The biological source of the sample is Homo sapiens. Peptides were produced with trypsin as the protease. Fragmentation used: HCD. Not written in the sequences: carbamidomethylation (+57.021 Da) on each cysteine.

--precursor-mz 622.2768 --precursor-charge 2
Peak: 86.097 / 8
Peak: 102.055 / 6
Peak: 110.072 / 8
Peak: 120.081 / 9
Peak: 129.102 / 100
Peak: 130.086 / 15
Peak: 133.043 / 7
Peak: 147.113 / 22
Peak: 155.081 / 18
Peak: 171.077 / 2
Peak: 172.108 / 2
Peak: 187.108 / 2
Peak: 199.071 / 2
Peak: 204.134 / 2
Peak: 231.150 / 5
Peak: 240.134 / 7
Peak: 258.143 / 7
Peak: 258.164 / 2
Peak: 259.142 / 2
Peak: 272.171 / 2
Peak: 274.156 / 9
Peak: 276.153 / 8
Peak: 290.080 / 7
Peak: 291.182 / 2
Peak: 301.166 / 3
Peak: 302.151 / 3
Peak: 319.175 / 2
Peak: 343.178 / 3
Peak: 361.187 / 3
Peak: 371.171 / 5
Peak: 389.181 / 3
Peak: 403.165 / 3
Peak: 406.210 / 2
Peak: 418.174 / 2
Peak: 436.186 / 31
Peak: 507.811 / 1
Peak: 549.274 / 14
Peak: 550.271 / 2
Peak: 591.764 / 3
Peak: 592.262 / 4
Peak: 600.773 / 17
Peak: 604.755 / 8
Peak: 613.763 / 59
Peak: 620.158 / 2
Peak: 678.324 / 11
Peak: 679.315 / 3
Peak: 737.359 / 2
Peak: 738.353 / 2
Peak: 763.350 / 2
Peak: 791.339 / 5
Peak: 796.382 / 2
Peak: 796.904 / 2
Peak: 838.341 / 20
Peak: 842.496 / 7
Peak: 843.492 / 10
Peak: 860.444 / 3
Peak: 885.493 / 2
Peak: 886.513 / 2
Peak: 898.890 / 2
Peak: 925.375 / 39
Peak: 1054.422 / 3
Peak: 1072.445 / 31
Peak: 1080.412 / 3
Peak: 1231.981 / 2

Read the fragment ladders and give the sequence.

At charge 2+, a precursor m/z of 622.2768 gives a neutral mass of 1242.539 Da.

The y-ion series, read from the C-terminus, with a start of 19.018 (water plus a proton):
y1 147.113: +128.095 = K
y2 276.153: +129.040 = E
y3 436.186: +160.033 = C(+57.02)
y4 549.274: +113.088 = L/I
y5 678.324: +129.050 = E
y6 838.341: +160.017 = C(+57.02)
y7 925.375: +87.034 = S
y8 1072.445: +147.070 = F
Whole peptide (MH+) minus the last y ion: 171.10 = K with the terminal +43.01

Here is the b series, read from the N-terminus and starting from a proton (1.007):
b1 172.108: +171.101 = K with the terminal +43.01
b2 319.175: +147.067 = F
b3 406.210: +87.035 = S

The matched sequence, [Carbamyl]-KFSCEICEK, has a theoretical mass of 1242.537 Da. The masses do not tell L from I, so that choice is not read from the ladders.

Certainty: 99%
Assigned peaks:
86.097  Imm-L/I
102.055  Imm-E
120.081  Imm-F
129.102  y1-H2O
130.086  y1-NH3
133.043  Imm-C(cam)
147.113  y1
172.108  b1
258.143  y2-H2O
276.153  y2
290.080  int CE
291.182  a2
301.166  b2-H2O
302.151  b2-NH3
319.175  b2
389.181  b3-NH3
403.165  int CEI
406.210  b3
418.174  y3-H2O
436.186  y3
549.274  y4
613.763  parent-NH3^2+
678.324  y5
791.339  b6-NH3
838.341  y6
925.375  y7
1054.422  y8-H2O
1072.445  y8
1080.412  b8-NH3